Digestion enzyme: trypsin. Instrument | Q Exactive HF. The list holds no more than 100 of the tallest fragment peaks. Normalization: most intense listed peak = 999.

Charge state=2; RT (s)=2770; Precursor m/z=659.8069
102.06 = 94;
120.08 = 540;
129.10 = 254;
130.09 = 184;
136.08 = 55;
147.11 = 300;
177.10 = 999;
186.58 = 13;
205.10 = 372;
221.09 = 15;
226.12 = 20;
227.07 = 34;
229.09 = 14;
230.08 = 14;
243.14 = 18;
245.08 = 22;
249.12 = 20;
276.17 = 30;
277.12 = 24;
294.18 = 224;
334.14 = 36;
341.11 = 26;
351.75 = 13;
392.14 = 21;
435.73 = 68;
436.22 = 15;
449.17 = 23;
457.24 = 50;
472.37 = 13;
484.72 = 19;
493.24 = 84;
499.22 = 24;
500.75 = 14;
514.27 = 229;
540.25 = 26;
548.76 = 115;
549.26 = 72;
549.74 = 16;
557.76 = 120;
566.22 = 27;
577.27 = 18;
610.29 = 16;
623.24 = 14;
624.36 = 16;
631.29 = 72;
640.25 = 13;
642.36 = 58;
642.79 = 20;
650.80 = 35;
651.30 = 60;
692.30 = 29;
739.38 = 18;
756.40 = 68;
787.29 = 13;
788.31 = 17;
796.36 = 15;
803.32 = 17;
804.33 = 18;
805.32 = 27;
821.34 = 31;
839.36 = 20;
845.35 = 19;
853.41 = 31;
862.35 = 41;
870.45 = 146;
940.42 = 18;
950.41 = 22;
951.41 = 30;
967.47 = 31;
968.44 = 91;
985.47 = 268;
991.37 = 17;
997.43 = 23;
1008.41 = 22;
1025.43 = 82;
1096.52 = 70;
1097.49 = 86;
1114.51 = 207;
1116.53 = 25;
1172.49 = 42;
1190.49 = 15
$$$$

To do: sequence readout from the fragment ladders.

The uncharged mass of the precursor at m/z 659.8069 (2+) is 1317.599 Da.

y ions read from the C-terminal end; the starting point is water plus a proton (19.018):
y1 147.11: +128.09 = K
y2 294.18: +147.07 = F
y3 457.24: +163.06 = Y
y4 514.27: +57.03 = G
y5 642.36: +128.09 = K
y6 756.40: +114.04 = N
y7 870.45: +114.05 = N
y8 985.47: +115.02 = D
y9 1114.51: +129.04 = E
The whole peptide (MH+) lies 204.10 above the last y ion, matching a gap that may be F + G (this step gives no order)

The b ladder begins at 1.007 (a proton) and is read from the N-terminus:
b2 205.10: +204.09 = a gap that may be F + G (this step gives no order)
b3 334.14: +129.04 = E
b4 449.17: +115.03 = D
b(n) 1025.43: +576.26 = a gap that this step does not resolve
b(n) 1172.49: +147.06 = F
Spacing between the final b ion and MH+ minus water: 128.11 = K

That gives <204.09>EDNNKGYFK; these steps do not settle the rest.

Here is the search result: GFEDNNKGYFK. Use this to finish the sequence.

GF accounts for the 204.09 gap (calc. 204.090).
Peptide mass: 1317.599 Da (calculated).

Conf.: 0.99
Fragment annotation: 102.06 (E immonium), 120.08 (F immonium), 129.10 (y1-H2O), 130.09 (y1-NH3), 136.08 (Y immonium), 147.11 (y1), 177.10 (a2), 205.10 (b2), 221.09 (int GY), 227.07 (int ED-H2O), 229.09 (int NN), 230.08 (int DN), 243.14 (int NK), 245.08 (int ED), 249.12 (int FE-CO), 276.17 (y2-H2O), 277.12 (int FE), 294.18 (y2), 334.14 (b3), 392.14 (int FED), 435.73 (y7++), 449.17 (b4), 457.24 (y3), 493.24 (y8++), 514.27 (y4), 548.76 (y9-H2O++), 557.76 (y9++), 631.29 (y10++), 642.36 (y5), 650.80 (parent-H2O++), 651.30 (parent-NH3++), 739.38 (y6-NH3), 756.40 (y6), 788.31 (b7-NH3), 845.35 (b8-NH3), 853.41 (y7-NH3), 870.45 (y7), 967.47 (y8-H2O), 968.44 (y8-NH3), 985.47 (y8), 1008.41 (b9-NH3), 1025.43 (b9), 1097.49 (y9-NH3), 1114.51 (y9), 1172.49 (b10)